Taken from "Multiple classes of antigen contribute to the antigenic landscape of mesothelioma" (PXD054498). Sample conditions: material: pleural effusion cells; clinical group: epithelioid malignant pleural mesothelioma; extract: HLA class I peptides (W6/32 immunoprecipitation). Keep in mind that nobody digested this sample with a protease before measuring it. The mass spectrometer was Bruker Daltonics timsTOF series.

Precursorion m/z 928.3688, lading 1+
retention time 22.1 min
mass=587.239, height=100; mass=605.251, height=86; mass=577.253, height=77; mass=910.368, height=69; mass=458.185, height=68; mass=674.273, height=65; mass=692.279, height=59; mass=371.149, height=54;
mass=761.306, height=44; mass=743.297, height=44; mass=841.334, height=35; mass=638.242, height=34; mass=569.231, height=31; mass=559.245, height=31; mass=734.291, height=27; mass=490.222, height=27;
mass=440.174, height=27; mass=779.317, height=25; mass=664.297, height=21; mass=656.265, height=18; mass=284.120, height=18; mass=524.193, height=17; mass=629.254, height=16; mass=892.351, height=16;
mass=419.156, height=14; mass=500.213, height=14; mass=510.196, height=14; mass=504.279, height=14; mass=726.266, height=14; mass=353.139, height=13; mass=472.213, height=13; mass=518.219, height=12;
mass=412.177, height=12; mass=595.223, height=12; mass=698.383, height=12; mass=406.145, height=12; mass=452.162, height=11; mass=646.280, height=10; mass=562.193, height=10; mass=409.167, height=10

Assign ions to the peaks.
587.239: b6-H2O, 605.251: b6, 577.253: a6, 910.368: p-H2O, 458.185: b5, 674.273: b7-H2O, 692.279: b7, 371.149: b4, 761.306: b8-H2O, 841.334: y8, 440.174: b5-H2O, 779.317: b8, 664.297: a7, 284.120: PAD internal, 726.266: y7-H2O, 353.139: b4-H2O, 518.219: PADSF internal, 409.167: SFSS internal

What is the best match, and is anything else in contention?
#1 SPADSFSSM (0.99)

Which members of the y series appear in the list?
y8.

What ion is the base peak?
That's b6-H2O at m/z 587.239, in other words the first 6 residues (SPADSF), charge 1+ after loss of water.

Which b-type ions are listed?
b4, b5, b6, b7 and b8.